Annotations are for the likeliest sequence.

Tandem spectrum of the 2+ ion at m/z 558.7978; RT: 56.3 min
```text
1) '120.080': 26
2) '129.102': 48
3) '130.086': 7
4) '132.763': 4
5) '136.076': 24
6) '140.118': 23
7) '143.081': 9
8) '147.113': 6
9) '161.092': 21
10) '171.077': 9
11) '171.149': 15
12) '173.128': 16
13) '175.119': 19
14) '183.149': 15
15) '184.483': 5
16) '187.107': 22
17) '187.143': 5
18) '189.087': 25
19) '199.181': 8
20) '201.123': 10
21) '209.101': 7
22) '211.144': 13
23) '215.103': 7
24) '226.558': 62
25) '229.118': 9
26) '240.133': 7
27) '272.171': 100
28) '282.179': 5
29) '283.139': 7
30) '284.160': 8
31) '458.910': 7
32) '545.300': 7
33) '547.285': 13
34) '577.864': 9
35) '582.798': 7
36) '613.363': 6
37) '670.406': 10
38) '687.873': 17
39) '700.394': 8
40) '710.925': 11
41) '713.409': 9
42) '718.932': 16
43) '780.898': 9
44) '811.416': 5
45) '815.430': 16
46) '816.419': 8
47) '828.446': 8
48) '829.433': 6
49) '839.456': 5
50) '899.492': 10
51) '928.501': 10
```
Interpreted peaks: 175.12 = y1, 272.17 = y2, 613.36 = y5, 700.39 = y6, 815.43 = y7, 928.50 = y8, 189.09 = b2, 171.08 = b2-H2O, 284.16 = b3-H2O, 161.09 = a2
Call: TSLDSLIDPR, near certain, 99%
Molecular formula: C47H81N13O18 | Calculated mass: 1115.5823 Da | Precursor mass error: -1.1 ppm | Intensity explained: 30% | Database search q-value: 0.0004

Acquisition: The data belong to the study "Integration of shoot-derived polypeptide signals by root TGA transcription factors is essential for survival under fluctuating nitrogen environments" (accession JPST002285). Source species: Arabidopsis thaliana. Protease: trypsin. Recorded with HCD fragmentation (instrument: Orbitrap Exploris 480).